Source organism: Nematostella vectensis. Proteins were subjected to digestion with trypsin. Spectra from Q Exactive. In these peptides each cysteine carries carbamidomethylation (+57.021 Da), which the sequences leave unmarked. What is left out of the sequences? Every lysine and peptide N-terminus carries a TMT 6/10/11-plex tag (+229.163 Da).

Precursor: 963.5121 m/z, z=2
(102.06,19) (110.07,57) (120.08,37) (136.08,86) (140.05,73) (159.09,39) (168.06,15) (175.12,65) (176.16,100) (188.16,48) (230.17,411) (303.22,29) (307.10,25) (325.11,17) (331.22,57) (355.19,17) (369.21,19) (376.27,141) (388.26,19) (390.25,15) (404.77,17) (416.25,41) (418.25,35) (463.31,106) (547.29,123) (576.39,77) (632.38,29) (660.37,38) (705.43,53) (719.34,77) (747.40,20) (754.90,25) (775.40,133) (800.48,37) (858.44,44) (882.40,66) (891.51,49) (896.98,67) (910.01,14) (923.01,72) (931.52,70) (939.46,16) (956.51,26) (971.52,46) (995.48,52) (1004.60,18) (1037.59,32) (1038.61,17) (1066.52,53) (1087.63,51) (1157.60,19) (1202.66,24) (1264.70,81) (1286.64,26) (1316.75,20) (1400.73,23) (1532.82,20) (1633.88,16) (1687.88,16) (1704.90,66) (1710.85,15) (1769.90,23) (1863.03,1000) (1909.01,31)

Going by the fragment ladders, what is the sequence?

The precursor sits at m/z 963.5121 with charge 2+, so the neutral mass is 1925.010 Da.

y ladder (C-terminus first), start = water + proton (19.018):
y1 376.27: +357.25 = K(+229.16)
y2 463.31: +87.04 = S
y3 576.39: +113.08 = L/I
y4 705.43: +129.04 = E
y5 891.51: +186.08 = W
y6 1004.60: +113.09 = L/I
Step from the last y ion to MH+: 921.42 = residues left unassigned

The b series goes from the N-terminus, and its starting value is a proton (1.007):
b1 331.22: +330.21 = T with the terminal +229.16
b2 418.25: +87.03 = S
b3 547.29: +129.04 = E
b4 660.37: +113.08 = L/I
b5 775.40: +115.03 = D

Between the cleavages of b 775.40 and y 1004.60, by the precursor mass: 147.02 = M(+15.99)

TSEIDM(+15.99)LWELSK is the matched peptide, and its calculated mass is 1925.022 Da. Note that the steps do not separate L from I.

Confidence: 0.90
Labelled peaks: 376.27 y(1); 463.31 y(2); 576.39 y(3); 705.43 y(4); 891.51 y(5); 1004.60 y(6); 754.90 y(10)^2; 331.22 b(1); 418.25 b(2); 547.29 b(3); 660.37 b(4); 775.40 b(5); 1087.63 y(7)-CH4SO; 1202.66 y(8)-CH4SO; 858.44 b(6)-CH4SO; 971.52 b(7)-CH4SO; 1157.60 b(8)-CH4SO; 1286.64 b(9)-CH4SO; 303.22 a(1); 390.25 a(2); 632.38 a(4); 747.40 a(5); 931.52 prec-CH4SO^2; 102.06 imm(E); 159.09 imm(W); 230.17 tag ion